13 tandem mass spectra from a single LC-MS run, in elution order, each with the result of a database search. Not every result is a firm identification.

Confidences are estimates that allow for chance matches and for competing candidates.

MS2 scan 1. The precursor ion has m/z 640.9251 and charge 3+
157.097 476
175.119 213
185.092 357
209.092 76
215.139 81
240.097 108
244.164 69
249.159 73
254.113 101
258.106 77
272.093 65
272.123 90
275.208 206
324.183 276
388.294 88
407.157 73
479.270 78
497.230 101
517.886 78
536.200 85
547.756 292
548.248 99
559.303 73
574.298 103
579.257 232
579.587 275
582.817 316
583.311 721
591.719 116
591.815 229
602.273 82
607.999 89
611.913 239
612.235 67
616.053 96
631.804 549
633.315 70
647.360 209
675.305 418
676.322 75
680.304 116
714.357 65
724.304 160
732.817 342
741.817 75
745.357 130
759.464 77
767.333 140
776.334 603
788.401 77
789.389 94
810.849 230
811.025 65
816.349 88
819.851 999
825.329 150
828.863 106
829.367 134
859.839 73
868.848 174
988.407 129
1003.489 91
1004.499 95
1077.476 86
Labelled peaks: 175.119: y1 | 647.360: y6 | 324.183: y6^2 | 497.230: y9^2 | 547.756: y10^2 | 724.304: y12^2 | 825.329: y14^2 | 868.848: y15^2 | 611.913: y16^3 | 185.092: b2 | 272.123: b3 | 559.303: y5-17 | 745.357: y7-17 | 1077.476: y10-17 | 675.305: y12-98^2 | 732.817: y13-98^2 | 776.334: y14-98^2 | 819.851: y15-98^2 | 859.839: y15-18^2 | 254.113: b3-18 | 157.097: a2 | 258.106: int(ADA)
Candidate: SPSSDS[Phospho]WTC[Carbamidomethyl]ADASTGRR
Confidence: 99%
Close rivals: none found
Calculated mass: 1919.7469 Da; Share of listed intensity explained: 49%; Backbone bonds with an ion: 8 of 16; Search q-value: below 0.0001

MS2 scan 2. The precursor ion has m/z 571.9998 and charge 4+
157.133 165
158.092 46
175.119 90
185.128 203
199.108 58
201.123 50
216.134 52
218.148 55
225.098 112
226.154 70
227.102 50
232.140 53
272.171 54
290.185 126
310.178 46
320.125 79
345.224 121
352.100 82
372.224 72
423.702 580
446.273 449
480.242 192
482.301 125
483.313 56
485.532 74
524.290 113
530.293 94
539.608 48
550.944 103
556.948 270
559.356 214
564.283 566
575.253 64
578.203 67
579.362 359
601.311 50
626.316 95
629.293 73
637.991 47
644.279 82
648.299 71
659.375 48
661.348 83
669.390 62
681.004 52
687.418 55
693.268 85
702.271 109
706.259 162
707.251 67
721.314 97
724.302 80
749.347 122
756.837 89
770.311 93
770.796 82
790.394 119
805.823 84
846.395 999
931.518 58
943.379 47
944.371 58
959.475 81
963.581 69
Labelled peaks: 175.119: y1 | 232.140: y2 | 345.224: y3 | 446.273: y4 | 559.356: y5 | 687.418: y7 | 158.092: y1-17 | 575.253: b12-98^2 | 702.271: b14-98^2
Candidate: DAS[Phospho]PGRGSHSQSSS[Phospho]PGALTLGR
Confidence: 25%
Close rivals: DAS[Phospho]PGRGSHSQSS[Phospho]SPGALTLGR (confidence 15%); DASPGRGSHS[Phospho]QSSS[Phospho]PGALTLGR (confidence 10%); DASPGRGS[Phospho]HSQSSS[Phospho]PGALTLGR (confidence 5%)

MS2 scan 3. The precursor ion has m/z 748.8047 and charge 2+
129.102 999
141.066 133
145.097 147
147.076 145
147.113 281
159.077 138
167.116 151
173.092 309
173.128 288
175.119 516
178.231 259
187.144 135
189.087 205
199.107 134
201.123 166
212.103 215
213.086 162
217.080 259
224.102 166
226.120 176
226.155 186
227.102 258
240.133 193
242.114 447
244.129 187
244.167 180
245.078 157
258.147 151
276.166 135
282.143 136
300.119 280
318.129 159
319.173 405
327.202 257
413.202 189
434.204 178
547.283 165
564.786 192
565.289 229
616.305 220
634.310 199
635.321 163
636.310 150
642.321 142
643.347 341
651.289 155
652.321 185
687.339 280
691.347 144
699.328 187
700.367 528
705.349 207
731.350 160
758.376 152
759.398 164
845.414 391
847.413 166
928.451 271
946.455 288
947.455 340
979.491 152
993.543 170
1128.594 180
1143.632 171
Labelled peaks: 175.119: y1 | 319.173: y3 | 434.204: y4 | 547.283: y5 | 173.092: b2 | 616.305: y6-98 | 687.339: y7-98 | 758.376: y8-98 | 845.414: y9-98 | 946.455: y10-98 | 242.114: b3-98 | 145.097: a2 | 947.455: y10-98 isotope
Candidate: TAS[Phospho]LTSAAS[Phospho]IDGSR
Confidence: 80%
Close rivals: TAS[Phospho]LTS[Phospho]AASIDGSR (confidence 10%)

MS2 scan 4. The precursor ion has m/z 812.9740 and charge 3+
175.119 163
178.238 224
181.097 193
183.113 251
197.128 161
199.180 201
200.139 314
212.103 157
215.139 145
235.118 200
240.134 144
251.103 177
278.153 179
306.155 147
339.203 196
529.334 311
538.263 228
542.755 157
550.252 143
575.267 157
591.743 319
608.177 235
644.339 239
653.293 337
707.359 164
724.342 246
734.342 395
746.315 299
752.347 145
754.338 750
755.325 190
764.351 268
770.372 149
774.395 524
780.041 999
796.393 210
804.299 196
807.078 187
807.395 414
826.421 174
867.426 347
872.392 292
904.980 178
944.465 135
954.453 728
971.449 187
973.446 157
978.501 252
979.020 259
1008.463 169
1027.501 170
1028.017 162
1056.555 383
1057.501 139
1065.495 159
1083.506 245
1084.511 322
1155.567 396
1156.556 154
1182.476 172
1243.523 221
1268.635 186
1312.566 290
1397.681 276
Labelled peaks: 175.119: y1 | 550.252: y5 | 734.342: y7 | 1182.476: y11 | 591.743: y11^2 | 542.755: y11-98^2
Candidate: GSDYS[Phospho]WSYQTPPSS[Phospho]PSSSNSR
Confidence: 15%
Close rivals: GSDYSWSYQT[Phospho]PPSS[Phospho]PSSSNSR (confidence 15%); GS[Phospho]DYSWSYQTPPSS[Phospho]PSSSNSR (confidence 10%); GSDYSWS[Phospho]YQTPPSS[Phospho]PSSSNSR (confidence 10%)

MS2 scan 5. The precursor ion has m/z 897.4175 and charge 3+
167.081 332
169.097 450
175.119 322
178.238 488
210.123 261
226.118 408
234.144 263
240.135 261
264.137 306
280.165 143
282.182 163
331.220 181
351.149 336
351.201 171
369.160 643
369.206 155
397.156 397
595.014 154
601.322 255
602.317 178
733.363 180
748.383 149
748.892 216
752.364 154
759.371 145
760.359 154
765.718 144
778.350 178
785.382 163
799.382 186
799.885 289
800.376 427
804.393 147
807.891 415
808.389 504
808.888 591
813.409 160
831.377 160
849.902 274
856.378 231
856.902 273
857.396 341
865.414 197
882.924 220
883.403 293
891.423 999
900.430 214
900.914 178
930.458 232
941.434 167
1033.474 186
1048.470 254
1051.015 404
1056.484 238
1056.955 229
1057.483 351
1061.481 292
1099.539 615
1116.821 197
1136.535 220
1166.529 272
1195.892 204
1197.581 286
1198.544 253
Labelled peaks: 175.119: y1 | 331.220: y2 | 760.359: y6 | 759.371: y14^2 | 807.891: y15^2 | 169.097: b2 | 282.182: b3 | 369.206: b4 | 799.382: y15-17^2 | 351.201: b4-18 | 891.423: parent-18^3 | 799.885: y15-17^2 isotope | 808.389: y15^2 isotope | 808.888: y15^2 2nd isotope
Candidate: APISLSQDPS[Phospho]PPLNGSTTSC[Carbamidomethyl]GPDRR
Confidence: 65%
Close rivals: APISLS[Phospho]QDPSPPLNGSTTSC[Carbamidomethyl]GPDRR (confidence 15%); APIS[Phospho]LSQDPSPPLNGSTTSC[Carbamidomethyl]GPDRR (confidence 10%)

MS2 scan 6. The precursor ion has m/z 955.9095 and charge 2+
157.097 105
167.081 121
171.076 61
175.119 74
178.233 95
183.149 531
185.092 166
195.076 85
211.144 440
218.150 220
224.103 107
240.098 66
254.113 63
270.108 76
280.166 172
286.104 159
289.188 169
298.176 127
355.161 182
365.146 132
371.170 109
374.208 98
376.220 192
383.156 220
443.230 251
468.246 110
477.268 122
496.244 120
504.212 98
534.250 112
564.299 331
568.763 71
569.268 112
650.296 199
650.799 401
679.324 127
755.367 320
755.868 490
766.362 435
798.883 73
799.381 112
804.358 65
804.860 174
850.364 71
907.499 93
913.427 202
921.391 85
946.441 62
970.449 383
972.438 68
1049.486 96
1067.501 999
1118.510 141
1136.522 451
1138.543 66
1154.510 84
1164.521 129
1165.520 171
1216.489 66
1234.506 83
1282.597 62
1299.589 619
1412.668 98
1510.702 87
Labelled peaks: 218.150: y2 | 289.188: y3 | 376.220: y4 | 477.268: y5 | 564.299: y6 | 679.324: y7 | 766.362: y8 | 913.427: y9 | 970.449: y10 | 1067.501: y11 | 534.250: y11^2 | 1234.506: y12 | 804.358: y15^2 | 1049.486: y11-18 | 1136.522: y12-98 | 1216.489: y12-18 | 568.763: y12-98^2 | 1299.589: y13-98 | 650.296: y13-98^2 | 1412.668: y14-98 | 755.367: y15-98^2 | 798.883: y16-98^2 | 286.104: b3-18 | 383.156: b4-18 | 496.244: b5-18 | 157.097: int(SP-28) | 167.081: int(SP-18) | 183.149: int(PL-28) | 185.092: int(SP) | 211.144: int(PL) | 280.166: int(SPL-18) | 298.176: int(SPL) | 374.208: int(PLY) | 504.212: int(PGFSD) | 755.868: y15-98^2 isotope | 799.381: y16-98^2 isotope
Candidate: ESSPLYS[Phospho]PGFSDSTSAAK
Confidence: 99%
Close rivals: none found
Calculated mass: 1909.7983 Da; Share of listed intensity explained: 72%; Backbone bonds with an ion: 12 of 17

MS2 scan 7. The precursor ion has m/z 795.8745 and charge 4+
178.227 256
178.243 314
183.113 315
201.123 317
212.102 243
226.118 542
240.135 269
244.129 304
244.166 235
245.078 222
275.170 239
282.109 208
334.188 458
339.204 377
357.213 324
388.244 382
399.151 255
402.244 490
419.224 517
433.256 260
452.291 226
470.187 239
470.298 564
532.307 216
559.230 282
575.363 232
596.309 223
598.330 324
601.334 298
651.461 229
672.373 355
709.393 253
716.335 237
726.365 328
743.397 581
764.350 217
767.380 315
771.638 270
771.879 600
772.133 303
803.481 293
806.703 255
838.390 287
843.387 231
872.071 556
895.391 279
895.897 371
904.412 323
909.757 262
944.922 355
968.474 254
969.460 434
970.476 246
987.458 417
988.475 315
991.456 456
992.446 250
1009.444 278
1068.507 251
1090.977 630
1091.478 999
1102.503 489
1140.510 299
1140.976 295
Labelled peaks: 275.170: y2 | 419.224: y4 | 532.307: y5 | 904.412: y24^3 | 357.213: b3 | 470.298: b4 | 803.481: b7 | 402.244: b7^2 | 601.334: y6-98 | 672.373: y7-98 | 743.397: y8-98 | 470.187: y9-17^2 | 987.458: y10-98 | 1102.503: y11-98 | 895.391: y17-98^2 | 944.922: y18-98^2 | 1009.444: y19-98^2 | 1090.977: y20-98^2 | 1140.510: y21-98^2 | 339.204: b3-18 | 452.291: b4-18 | 201.123: a2 | 334.188: int(PVH) | 433.256: int(PVHV) | 895.897: y17-98^2 isotope | 1091.478: y20-98^2 isotope
Candidate: LDKLPVHVYEVDEEADKDEDAAS[Phospho]LGSQK
Confidence: 99%
Close rivals: none found
Calculated mass: 3179.4547 Da; Share of listed intensity explained: 47%; Backbone bonds with an ion: 6 of 27

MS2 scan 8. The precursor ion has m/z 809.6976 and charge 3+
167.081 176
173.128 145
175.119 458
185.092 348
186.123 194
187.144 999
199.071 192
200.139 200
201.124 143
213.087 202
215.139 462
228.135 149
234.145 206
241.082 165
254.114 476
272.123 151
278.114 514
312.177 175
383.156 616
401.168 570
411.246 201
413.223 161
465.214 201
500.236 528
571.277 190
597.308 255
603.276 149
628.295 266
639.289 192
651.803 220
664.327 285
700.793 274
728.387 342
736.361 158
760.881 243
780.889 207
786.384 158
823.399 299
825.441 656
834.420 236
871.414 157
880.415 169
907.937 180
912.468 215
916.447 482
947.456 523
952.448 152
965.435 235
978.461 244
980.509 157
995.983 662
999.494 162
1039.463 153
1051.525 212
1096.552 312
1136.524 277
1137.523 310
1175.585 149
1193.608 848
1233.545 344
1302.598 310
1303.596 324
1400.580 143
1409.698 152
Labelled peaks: 234.145: y2 | 465.214: y4 | 736.361: y7 | 823.399: y8 | 952.448: y9 | 1136.524: y11 | 1400.580: y13 | 700.793: y13^2 | 185.092: b2 | 272.123: b3 | 401.168: b4 | 500.236: b5 | 571.277: b6 | 628.295: b7 | 603.276: y12-98^2 | 1302.598: y13-98 | 651.803: y13-98^2 | 167.081: b2-18 | 254.114: b3-18 | 383.156: b4-18 | 228.135: int(VAG) | 1137.523: y11 isotope | 1303.596: y13-98 isotope
Candidate: [Acetyl]-AASEVAGLGAGTPS[Phospho]PSESSALC[Carbamidomethyl]ASK
Confidence: 98%
Close rivals: none found
Calculated mass: 2426.0673 Da; Share of listed intensity explained: 35%; Backbone bonds with an ion: 13 of 24; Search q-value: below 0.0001

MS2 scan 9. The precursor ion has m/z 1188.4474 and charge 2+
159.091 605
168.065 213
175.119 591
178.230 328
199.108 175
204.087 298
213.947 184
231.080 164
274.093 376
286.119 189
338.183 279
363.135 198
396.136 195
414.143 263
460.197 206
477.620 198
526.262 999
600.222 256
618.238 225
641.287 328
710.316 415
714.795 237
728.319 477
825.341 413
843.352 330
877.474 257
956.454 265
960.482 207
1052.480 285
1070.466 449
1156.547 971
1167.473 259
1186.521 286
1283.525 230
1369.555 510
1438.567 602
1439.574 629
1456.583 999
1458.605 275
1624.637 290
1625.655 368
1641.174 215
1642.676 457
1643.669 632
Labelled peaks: 175.119: y1 | 338.183: y2 | 526.262: y4 | 641.287: y5 | 728.319: y6 | 843.352: y7 | 1070.466: y9 | 363.135: b4 | 710.316: y6-18 | 825.341: y7-18 | 1052.480: y9-18 | 1167.473: y10-18 | 1283.525: y11-17 | 1369.555: y12-98 | 1456.583: y13-98 | 1642.676: y14-98 | 618.238: b6-18 | 460.197: int(SWW) | 159.091: Imm-W | 1643.669: y14-98 isotope
Candidate: SGMSSWWSS[Phospho]DDNLDSDSTYR
Confidence: 60%
Close rivals: SGMSSWWSSDDNLDS[Phospho]DSTYR (confidence 30%)

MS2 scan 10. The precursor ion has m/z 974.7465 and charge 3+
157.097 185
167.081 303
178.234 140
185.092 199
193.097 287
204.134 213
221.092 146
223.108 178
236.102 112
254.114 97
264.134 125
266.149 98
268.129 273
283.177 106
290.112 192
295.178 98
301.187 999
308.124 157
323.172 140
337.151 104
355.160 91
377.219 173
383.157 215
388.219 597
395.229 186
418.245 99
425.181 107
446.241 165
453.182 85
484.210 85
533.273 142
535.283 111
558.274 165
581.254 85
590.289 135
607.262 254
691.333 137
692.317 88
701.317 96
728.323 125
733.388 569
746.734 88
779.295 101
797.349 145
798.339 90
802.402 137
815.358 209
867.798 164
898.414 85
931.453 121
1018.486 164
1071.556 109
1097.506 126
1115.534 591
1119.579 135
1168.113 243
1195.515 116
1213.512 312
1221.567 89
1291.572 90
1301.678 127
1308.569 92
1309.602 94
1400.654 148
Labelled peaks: 204.134: y2 | 301.187: y3 | 388.219: y4 | 535.283: y5 | 733.388: y7 | 1213.512: y11 | 607.262: y11^2 | 898.414: y17^2 | 221.092: b2 | 308.124: b3 | 283.177: y3-18 | 802.402: y8-98 | 931.453: y9-98 | 1018.486: y10-98 | 1115.534: y11-98 | 1195.515: y11-18 | 558.274: y11-98^2 | 290.112: b3-18 | 453.182: b4-18 | 193.097: a2 | 157.097: int(SP-28) | 167.081: int(SP-18) | 185.092: int(SP) | 395.229: int(PPLS)
Candidate: GYSYFTGSS[Phospho]PPLSPSTPSES[Phospho]PTFSPGK
Confidence: 50%
Close rivals: GYSYFTGSSPPLS[Phospho]PSTPSES[Phospho]PTFSPGK (confidence 20%); GYSYFTGS[Phospho]SPPLSPSTPSES[Phospho]PTFSPGK (confidence 15%); GYSYFT[Phospho]GSSPPLSPSTPSES[Phospho]PTFSPGK (confidence 10%)

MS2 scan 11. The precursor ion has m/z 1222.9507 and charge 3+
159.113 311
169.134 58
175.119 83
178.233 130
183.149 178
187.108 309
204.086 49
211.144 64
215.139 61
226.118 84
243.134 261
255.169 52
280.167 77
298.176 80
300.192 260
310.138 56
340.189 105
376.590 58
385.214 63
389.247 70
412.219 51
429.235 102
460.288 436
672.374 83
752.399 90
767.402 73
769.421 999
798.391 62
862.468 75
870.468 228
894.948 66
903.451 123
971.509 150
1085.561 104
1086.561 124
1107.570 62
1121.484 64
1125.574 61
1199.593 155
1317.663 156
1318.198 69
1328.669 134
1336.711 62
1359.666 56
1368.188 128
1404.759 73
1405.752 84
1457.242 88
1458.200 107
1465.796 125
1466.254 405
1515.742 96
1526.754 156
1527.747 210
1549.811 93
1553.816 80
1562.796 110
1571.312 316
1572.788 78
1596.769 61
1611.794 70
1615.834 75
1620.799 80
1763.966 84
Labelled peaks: 175.119: y1 | 389.247: y3 | 460.288: y4 | 672.374: y6 | 769.421: y7 | 385.214: y7^2 | 870.468: y8 | 971.509: y9 | 1085.561: y10 | 1199.593: y11 | 1526.754: y14 | 187.108: b2 | 300.192: b3 | 429.235: b4 | 1763.966: b17 | 752.399: y7-17 | 798.391: y15-98^2 | 903.451: y17-98^2 | 159.113: a2 | 183.149: int(PL-28) | 211.144: int(PL) | 215.139: int(LT) | 243.134: int(IE) | 280.167: int(PVT-18) | 298.176: int(PVT) | 310.138: int(PPD) | 340.189: int(IEP) | 1086.561: y10 isotope | 1527.747: y14 isotope
Candidate: SVIEPLPVTPTRDVATSPIS[Phospho]PTENNTTPPDALTR
Confidence: 95%
Close rivals: none found
Calculated mass: 3665.8190 Da; Share of listed intensity explained: 60%; Backbone bonds with an ion: 14 of 33; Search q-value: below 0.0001

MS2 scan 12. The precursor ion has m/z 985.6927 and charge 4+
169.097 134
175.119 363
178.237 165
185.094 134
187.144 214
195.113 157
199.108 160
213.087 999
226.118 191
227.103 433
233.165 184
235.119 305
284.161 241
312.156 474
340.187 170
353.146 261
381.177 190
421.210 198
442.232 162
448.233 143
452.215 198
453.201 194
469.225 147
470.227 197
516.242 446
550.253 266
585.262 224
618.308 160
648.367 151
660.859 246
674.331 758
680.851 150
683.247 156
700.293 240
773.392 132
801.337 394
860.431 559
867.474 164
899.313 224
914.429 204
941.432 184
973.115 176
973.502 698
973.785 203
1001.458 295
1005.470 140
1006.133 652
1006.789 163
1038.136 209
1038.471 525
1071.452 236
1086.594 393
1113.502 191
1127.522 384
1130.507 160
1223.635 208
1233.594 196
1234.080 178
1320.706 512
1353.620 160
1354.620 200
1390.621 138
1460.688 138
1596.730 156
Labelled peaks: 175.119: y1 | 448.233: y3 | 674.331: y5 | 773.392: y6 | 860.431: y7 | 973.502: y8 | 1086.594: y9 | 1320.706: y11 | 660.859: y11^2 | 1130.507: y21^2 | 233.165: a2 | 284.161: int(SVP) | 312.156: int(PDV) | 340.187: int(PEL) | 421.210: int(PPPE) | 550.253: int(PPPEE)
Candidate: FLPDVS[Phospho]APPPEEPHSDS[Phospho]EGAGSGAQPHLLSVPELC[Carbamidomethyl]R
Confidence: 30%
Close rivals: FLPDVS[Phospho]APPPEEPHSDSEGAGS[Phospho]GAQPHLLSVPELC[Carbamidomethyl]R (confidence 25%); FLPDVS[Phospho]APPPEEPHS[Phospho]DSEGAGSGAQPHLLSVPELC[Carbamidomethyl]R (confidence 10%); FLPDVSAPPPEEPHS[Phospho]DS[Phospho]EGAGSGAQPHLLSVPELC[Carbamidomethyl]R (confidence 10%)

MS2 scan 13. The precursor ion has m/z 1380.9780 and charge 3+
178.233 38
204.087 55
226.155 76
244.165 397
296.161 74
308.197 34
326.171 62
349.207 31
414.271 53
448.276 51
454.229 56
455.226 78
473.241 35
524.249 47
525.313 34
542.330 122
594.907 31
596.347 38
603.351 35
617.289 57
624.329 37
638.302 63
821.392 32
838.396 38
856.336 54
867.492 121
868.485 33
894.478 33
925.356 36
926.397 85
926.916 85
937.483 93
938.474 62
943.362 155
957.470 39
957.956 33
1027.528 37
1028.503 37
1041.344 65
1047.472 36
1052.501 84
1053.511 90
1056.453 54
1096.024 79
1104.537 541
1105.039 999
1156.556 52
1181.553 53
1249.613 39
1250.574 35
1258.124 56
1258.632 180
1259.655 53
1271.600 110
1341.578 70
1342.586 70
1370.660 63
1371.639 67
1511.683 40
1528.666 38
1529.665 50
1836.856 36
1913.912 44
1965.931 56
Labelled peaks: 244.165: y2 | 414.271: y4 | 542.330: y5 | 867.492: y8 | 1027.528: y9 | 1156.556: y10 | 1271.600: y11 | 1370.660: y12 | 1104.537: y20^2 | 1258.124: y23^2 | 473.241: b5 | 226.155: y2-18 | 1096.024: y20-17^2 | 1249.613: y23-17^2 | 1371.639: y25-17^2 | 455.226: b5-18 | 1528.666: b15-98 | 296.161: int(PPT) | 308.197: int(PPL) | 326.171: int(PLD) | 454.229: int(PLDQ) | 603.351: int(PPLPPT) | 1105.039: y20^2 isotope | 1529.665: b15-98 isotope
Candidate: ASNSLIS[Phospho]GLSQDEEDPPLPPTPMNSLVDEC[Carbamidomethyl]PLDQGLPK
Confidence: 45%
Close rivals: ASNSLISGLS[Phospho]QDEEDPPLPPTPMNSLVDEC[Carbamidomethyl]PLDQGLPK (confidence 30%); ASNS[Phospho]LISGLSQDEEDPPLPPTPMNSLVDEC[Carbamidomethyl]PLDQGLPK (confidence 10%)

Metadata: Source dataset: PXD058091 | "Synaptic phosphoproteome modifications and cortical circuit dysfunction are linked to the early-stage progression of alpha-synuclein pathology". Taxon: Mus musculus. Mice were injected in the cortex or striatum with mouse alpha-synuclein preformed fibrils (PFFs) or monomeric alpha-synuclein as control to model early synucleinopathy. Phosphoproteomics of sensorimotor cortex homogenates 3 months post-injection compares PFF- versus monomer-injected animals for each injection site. Conditions of this sample: strain: C57; material: sensorimotor cortex homogenate; treatment: alpha-synuclein preformed fibrils; time: 3 months post-injection; extract: phosphopeptide enrichment (PolyMAC). Digestion of the proteins employed trypsin. Tandem mass spectra were obtained on Orbitrap Fusion Lumos by means of HCD fragmentation.